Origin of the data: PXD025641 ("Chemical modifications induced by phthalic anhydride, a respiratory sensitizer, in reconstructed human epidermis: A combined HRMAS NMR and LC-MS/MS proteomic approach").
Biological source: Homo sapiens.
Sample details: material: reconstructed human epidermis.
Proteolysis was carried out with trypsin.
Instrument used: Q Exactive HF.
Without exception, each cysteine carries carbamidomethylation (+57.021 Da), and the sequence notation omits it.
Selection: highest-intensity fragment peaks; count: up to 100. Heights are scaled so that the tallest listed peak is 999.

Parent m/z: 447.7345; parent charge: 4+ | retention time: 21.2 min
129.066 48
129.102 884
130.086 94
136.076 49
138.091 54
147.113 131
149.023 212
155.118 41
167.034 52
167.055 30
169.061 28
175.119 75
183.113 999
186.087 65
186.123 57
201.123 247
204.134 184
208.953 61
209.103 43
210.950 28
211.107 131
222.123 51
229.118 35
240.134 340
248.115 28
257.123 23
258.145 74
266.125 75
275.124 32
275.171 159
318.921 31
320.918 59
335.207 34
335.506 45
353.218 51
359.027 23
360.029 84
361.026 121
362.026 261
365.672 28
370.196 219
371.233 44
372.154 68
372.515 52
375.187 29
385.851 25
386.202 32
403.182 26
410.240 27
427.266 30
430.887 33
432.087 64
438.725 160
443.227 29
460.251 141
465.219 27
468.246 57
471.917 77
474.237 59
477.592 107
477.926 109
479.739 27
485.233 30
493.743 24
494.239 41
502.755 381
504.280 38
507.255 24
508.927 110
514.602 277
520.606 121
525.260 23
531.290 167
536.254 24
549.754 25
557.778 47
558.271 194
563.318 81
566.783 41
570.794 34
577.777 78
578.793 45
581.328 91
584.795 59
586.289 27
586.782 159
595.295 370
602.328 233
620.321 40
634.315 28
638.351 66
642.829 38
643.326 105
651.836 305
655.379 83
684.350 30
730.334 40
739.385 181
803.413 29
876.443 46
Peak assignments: internal GA 129.07 | y1-H2O 129.10 | y1-NH3 130.09 | y3²⁺ 138.09 | y1 147.11 | internal GQ 186.09 | y2-H2O 186.12 | a2 201.12 | y2 204.13 | internal AH 209.10 | b2-H2O 211.11 | b2 229.12 | internal QGA 257.12 | y3-NH3 258.15 | internal GAH 266.13 | internal HH 275.12 | y3 275.17 | y11³⁺ 335.51 | y8²⁺ 370.20 | y4-NH3 386.20 | internal GAHH 403.18 | internal KLGQ 427.27 | y9²⁺ 438.73 | precursor-H2O⁴⁺ 443.23 | y5 460.25 | b4-H2O 468.25 | y15³⁺ 477.59 | y15³⁺ 13C 477.93 | y11-NH3²⁺ 494.24 | y11²⁺ 502.76 | y16³⁺ 520.61 | y6 531.29 | y12-NH3²⁺ 558.27 | y12²⁺ 566.78 | b5-H2O 581.33 | b11-H2O²⁺ 584.80 | y13-NH3²⁺ 586.78 | y13²⁺ 595.30 | y7 602.33 | b12-H2O²⁺ 620.32 | b6-H2O 638.35 | y14-NH3²⁺ 643.33 | y14²⁺ 651.84 | b14-H2O²⁺ 684.35 | y8 739.39 | y9 876.44
Potential peptides:
1. EVEKLGQGAHHAAGQAGK, 0.99
Modifications: none; Mass error: +0.8 ppm; Explained intensity: 58%; Backbone bonds with an ion: 14 of 17; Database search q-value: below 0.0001; Protein's organism: Homo sapiens; Neutral mass: 1786.909 Da